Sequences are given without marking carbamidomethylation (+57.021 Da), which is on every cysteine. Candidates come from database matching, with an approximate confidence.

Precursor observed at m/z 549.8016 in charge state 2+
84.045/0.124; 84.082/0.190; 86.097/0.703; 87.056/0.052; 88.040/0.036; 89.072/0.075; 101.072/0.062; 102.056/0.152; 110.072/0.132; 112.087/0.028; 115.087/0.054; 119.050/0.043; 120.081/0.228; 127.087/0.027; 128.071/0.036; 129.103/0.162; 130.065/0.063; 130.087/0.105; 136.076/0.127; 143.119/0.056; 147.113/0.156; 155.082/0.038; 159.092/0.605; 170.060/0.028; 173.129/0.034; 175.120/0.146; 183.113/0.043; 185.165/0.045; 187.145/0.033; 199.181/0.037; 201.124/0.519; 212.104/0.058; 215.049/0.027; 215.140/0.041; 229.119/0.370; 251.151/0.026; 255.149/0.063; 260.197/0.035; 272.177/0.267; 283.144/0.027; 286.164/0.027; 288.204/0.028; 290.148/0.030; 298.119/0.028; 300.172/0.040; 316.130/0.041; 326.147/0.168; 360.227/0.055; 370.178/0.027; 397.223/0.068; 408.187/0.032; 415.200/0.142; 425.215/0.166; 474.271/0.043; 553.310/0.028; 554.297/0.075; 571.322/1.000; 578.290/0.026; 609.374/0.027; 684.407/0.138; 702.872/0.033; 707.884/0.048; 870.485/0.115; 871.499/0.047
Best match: VEWIPNNVK
Probability correct: 0.99
Alternatives: none
Calculated mass: 1097.5869 Da
Error: +1.5 ppm
Observed mass: 1097.589 Da
Termini: one end was not made by the enzyme
Order taken from the database: V1-E2, N7-V8
Matched peaks: 571.322 y(5) | 86.097 imm. L/I | 159.092 imm. W | 201.124 a(2) | 229.119 b(2) | 272.177 internal-WI-CO | 84.082 imm. K-NH3 | 326.147 internal-PNN | 425.215 internal-PNNV | 129.103 y(1)-H2O | 147.113 y(1) | 102.056 imm. E | 415.200 b(3) | 684.407 y(6) | 84.045 imm. E-H2O | 870.485 y(7) | 130.087 y(1)-NH3 | 554.297 y(5)-NH3 | 397.223 internal-WIP | 212.104 internal-PN | 360.227 y(3) | 87.056 imm. N | 474.271 y(4) | 316.130 internal-EW | 300.172 internal-WI | 298.119 internal-EW-H2O | 286.164 y(5)++

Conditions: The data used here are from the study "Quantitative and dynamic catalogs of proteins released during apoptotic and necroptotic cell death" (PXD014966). The material is from Homo sapiens. Conditions of this sample: time: 3 h; method: label-free. Proteolysis was carried out with trypsin. Fragmentation: HCD.